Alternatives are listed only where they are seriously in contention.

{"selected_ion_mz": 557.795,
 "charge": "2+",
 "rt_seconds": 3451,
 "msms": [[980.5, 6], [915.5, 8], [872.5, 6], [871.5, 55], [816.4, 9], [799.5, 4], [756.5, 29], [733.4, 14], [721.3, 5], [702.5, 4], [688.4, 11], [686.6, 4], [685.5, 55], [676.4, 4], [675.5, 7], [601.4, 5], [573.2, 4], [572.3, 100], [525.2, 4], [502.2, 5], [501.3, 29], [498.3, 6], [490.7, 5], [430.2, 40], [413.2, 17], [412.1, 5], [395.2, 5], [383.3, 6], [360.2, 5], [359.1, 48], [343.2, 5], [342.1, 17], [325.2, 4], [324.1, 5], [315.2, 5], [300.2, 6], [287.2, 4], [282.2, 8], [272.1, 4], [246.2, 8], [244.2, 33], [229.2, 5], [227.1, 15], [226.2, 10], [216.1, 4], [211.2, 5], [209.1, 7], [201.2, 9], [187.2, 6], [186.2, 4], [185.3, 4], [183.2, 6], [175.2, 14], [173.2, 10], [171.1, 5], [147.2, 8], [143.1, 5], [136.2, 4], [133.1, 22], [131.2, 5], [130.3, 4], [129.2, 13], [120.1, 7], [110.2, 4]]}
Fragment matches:
  175.2 y1 +R
  246.2 y2 +A
  501.3 y5 +AAL
  572.3 y6 +A
  685.5 y7 +I
  756.5 y8 +A
  871.5 y9 +D
  244.2 b2 +DQ
  359.1 b3 +D
  430.2 b4 +A
  229.2 y2-17
  226.2 b2-18
  227.1 b2-17
  342.1 b3-17
  412.1 b4-18
  413.2 b4-17
  525.2 b5-18
  216.1 a2
  360.2 b3+i
  502.2 y5+i
  573.2 y6+i
  686.6 y7+i
  872.5 y9+i
Likeliest peptide: DQDAIAAALAR (confidence 99%)
Molecular formula: C46H79N15O17 | Calculated mass: 1113.5778 Da | Bond coverage: 7 of 10 | Precursor neutral mass: 1113.575 Da | Order not fixed by the main ion series: D1-Q2, A7-L9

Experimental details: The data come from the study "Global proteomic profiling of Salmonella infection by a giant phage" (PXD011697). Sample conditions: organism: Salmonella enterica serovar Typhimurium; material: cells; medium: M9CA medium with glucose. Cleaved with trypsin. MS instrument: Orbitrap Fusion Lumos. Expect fragment mass errors of up to 0.5 m/z.